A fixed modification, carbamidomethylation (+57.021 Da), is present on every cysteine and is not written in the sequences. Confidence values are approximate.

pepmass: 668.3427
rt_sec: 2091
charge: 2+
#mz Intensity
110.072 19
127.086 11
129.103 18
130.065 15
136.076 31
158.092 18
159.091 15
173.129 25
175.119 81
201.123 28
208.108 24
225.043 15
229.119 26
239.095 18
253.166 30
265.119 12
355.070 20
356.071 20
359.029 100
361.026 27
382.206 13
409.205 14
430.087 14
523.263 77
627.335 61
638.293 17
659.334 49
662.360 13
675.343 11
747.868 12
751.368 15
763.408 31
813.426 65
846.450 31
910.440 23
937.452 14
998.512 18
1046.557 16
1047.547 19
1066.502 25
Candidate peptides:
#1 LREWIDANYR (99%)
PTMs: none
Formula: C60H90N18O17
Monoisotopic mass: 1334.6731 Da
Share of listed intensity explained: 48%
Backbone bonds with an ion: 7 of 9
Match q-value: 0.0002
Protein match: Small ribosomal subunit protein uS13 (rpsM, Q0RRP6)
Taxon: Frankia alni
Observed mass: 1334.671 Da
Assigned peaks: 136.076 [immonium Y] | 158.092 [y(1)-NH3] | 159.091 [immonium W] | 175.119 [y(1)] | 201.123 [internal ID-CO] | 229.119 [internal ID] | 253.166 [b(2)-NH3] | 382.206 [b(3)-NH3] | 523.263 [y(4)] | 638.293 [y(5)] | 659.334 [prec-H2O^2] | 751.368 [y(6)] | 813.426 [b(6)] | 937.452 [y(7)] | 998.512 [b(8)] | 1066.502 [y(8)]

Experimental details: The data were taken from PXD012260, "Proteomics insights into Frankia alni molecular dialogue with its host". The sample originates from Frankia alni ACN14a. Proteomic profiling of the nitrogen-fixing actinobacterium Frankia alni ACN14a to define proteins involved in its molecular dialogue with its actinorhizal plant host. Sample conditions: strain: ACN14a. Peptides were generated by digestion with trypsin. Source instrument: Q Exactive.